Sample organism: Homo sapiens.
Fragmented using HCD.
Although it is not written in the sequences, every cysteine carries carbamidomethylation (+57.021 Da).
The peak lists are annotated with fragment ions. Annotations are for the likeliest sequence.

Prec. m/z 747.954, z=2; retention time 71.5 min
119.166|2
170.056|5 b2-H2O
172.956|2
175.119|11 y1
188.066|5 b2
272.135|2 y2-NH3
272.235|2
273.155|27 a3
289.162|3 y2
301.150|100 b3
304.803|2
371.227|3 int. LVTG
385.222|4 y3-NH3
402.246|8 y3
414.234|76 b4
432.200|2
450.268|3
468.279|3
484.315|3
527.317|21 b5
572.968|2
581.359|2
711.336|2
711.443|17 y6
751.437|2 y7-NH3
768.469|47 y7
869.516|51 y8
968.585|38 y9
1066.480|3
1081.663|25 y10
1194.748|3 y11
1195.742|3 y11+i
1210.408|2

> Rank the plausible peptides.
[Carbamyl]-SGLLLVTGPLVLNR (prob. 0.99)

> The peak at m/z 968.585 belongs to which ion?
m/z 968.585 is due to y9, that is, the last 9 residues (VTGPLVLNR), charge 1+.

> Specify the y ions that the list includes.
y1, y2, y3, y6, y7, y8, y9, y10 and y11.